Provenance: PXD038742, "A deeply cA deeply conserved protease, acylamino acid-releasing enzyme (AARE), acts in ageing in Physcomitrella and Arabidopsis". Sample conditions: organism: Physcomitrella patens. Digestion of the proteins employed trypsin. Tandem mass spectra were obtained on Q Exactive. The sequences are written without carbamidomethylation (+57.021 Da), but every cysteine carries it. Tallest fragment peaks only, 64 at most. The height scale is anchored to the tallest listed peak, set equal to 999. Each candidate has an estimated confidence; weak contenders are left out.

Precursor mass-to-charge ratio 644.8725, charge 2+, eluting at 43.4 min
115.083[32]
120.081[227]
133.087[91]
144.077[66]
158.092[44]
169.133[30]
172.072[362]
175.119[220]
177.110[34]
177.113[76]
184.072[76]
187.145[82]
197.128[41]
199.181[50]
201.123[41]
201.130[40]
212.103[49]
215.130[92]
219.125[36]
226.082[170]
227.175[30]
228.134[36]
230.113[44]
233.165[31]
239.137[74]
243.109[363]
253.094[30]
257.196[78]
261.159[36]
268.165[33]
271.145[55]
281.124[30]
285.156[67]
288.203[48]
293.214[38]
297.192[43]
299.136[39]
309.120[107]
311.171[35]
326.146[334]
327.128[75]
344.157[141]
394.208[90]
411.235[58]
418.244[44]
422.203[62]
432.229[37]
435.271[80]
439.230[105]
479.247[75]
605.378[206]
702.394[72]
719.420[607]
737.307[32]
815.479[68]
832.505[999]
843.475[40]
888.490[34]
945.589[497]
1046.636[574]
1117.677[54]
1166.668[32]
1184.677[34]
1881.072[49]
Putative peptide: NGATIINGLFLR [firm, 99%]
Mods: none
Molecular formula: C58H97N17O16
Calculated monoisotopic mass: 1287.7299 Da
Observed mass: 1287.730 Da
Ion assignments:
ion	m/z
immonium F	120.081
a2	144.077
y1-NH3	158.092
b2	172.072
y1	175.119
int(II-CO)	199.181
int(GAT-H2O)	212.103
b3-NH3	226.082
int(II)	227.175
int(IN)	228.134
int(GAT)	230.113
int(LF-CO)	233.165
b3	243.109
int(LF)	261.159
int(ING)	285.156
y2	288.203
b4-H2O	326.146
b4-NH3	327.128
b4	344.157
y3-NH3	418.244
y3	435.271
b5-H2O	439.230
y5	605.378
y6-NH3	702.394
y6	719.420
y7-NH3	815.479
y7	832.505
y8	945.589
y9	1046.636
y10	1117.677